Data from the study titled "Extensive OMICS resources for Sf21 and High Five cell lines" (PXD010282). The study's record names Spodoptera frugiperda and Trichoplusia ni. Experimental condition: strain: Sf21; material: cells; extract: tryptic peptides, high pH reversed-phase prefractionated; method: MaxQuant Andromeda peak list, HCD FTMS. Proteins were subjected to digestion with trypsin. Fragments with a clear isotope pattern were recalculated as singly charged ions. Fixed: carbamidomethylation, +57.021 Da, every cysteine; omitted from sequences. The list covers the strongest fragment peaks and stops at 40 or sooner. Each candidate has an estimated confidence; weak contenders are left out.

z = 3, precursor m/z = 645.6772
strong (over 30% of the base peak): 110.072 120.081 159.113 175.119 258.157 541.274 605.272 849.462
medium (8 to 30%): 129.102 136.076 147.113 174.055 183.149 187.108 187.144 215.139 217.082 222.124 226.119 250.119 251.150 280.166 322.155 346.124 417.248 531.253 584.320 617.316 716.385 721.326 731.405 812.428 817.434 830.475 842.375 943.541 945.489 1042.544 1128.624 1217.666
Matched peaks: 175.119 -> y1, 322.155 -> y2, 605.272 -> y5, 187.108 -> b2, 584.320 -> b5, 849.462 -> b8, 1217.666 -> b12, 258.157 -> y2-CH4SO, 541.274 -> y5-CH4SO, 812.428 -> y8-CH4SO, 1128.624 -> b11-H2O, 159.113 -> a2, 251.150 -> internal-LH, 110.072 -> H immonium, 120.081 -> F immonium
Top candidate: SVFLHPPAPISALPADM[Oxidation]R 0.90
Mass error: +0.7 ppm
Matched intensity: 62%
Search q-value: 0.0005
Measured neutral mass: 1934.010 Da